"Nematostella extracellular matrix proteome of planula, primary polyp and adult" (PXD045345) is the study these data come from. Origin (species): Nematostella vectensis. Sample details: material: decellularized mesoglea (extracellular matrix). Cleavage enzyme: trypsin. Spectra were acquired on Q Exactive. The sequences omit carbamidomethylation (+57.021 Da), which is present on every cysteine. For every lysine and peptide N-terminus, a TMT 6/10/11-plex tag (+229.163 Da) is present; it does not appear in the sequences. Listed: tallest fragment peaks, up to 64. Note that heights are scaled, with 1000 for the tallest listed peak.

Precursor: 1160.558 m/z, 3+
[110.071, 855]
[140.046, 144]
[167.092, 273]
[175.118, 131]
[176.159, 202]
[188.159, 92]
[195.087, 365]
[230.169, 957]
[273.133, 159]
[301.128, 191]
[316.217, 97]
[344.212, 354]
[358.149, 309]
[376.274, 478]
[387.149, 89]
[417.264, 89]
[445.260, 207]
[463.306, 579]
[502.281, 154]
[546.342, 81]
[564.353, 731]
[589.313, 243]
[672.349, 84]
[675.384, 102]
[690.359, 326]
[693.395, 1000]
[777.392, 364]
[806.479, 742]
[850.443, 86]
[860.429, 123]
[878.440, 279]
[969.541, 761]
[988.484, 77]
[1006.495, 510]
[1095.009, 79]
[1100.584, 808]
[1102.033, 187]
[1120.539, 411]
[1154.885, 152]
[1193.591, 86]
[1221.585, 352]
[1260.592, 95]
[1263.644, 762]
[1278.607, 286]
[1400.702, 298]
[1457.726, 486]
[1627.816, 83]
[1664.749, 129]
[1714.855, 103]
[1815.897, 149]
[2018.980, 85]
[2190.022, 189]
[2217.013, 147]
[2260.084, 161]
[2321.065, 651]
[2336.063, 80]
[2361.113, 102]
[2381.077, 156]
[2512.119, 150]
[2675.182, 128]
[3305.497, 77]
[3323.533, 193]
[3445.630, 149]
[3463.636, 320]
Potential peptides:
  NTGSTSTQNTGPSSDTSGIGHYMYIETSK (0.99)
Chemical formula: C140[13C]8H233N37[15N]2O55S | Matched intensity: 82% | Cleavages seen: 24 of 28 | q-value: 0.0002 | Order taken from the database: P12-D15, G18-I19
Peak labels: y1 (376.274) | y2 (463.306) | y3 (564.353) | y4 (693.395) | y5 (806.479) | y6 (969.541) | y7 (1100.584) | y8 (1263.644) | y9 (1400.702) | y10 (1457.726) | y12 (1627.816) | y13 (1714.855) | y14 (1815.897) | b1 (344.212) | b2 (445.260) | b3 (502.281) | b4 (589.313) | b5 (690.359) | b6 (777.392) | b7 (878.440) | b8 (1006.495) | b9 (1120.539) | b10 (1221.585) | b11 (1278.607) | b15 (1664.749) | b21 (2217.013) | y3-H2O (546.342) | y4-H2O (675.384) | b5-H2O (672.349) | b7-H2O (860.429) | b8-H2O (988.484) | b11-H2O (1260.592) | a1 (316.217) | a2 (417.264) | a7 (850.443) | a10 (1193.591) | precursor-NH3+++ (1154.885) | internal GH-CO (167.092) | internal GH (195.087) | internal HY-CO (273.133) | internal HY (301.128) | internal GHY (358.149) | internal PSSD (387.149) | immonium H (110.071) | intact tag (230.169)